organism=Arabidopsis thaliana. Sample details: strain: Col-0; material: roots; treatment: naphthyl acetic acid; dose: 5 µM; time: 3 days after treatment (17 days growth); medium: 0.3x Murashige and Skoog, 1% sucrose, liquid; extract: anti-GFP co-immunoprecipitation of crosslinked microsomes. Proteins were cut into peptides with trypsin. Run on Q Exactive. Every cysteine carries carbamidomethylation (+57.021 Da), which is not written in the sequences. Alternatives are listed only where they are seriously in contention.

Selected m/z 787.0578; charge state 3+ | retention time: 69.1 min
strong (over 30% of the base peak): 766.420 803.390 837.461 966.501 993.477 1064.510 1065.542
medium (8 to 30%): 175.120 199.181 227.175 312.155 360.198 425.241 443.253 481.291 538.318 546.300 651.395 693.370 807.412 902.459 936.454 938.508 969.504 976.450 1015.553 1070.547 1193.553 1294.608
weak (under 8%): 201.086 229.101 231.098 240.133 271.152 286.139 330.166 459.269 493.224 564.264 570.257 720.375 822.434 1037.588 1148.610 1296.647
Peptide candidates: {"RNPLGLDAEVTEAGENFSVGQR": "99%"}
Modifications: none
Theoretical neutral mass: 2358.1564 Da
Precursor mass error: -2.0 ppm
Cleavages seen: 18 of 21
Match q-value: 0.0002
Neutral mass: 2358.152 Da
Identified fragments:
966.50  b9
993.48  y9
766.42  b7
1064.51  y10
837.46  b8
807.41  y7
360.20  y3
546.30  y5
1294.61  y12
175.12  y1
312.16  internal-EVT-H2O
938.51  a9
1193.55  y11
538.32  b5
693.37  y6
651.40  b6
936.45  y8
481.29  b4
976.45  y9-NH3
286.14  internal-GLD
330.17  internal-EVT
201.09  internal-AE
231.10  internal-TE
459.27  y4
1148.61  b11-H2O
271.15  b2
Apparently also in the isolation window: LLDTILVPAAASGDSK (2+), giving b2 227.18, b4 443.25, y5 493.22, y6 564.26, y9 803.39, y10 902.46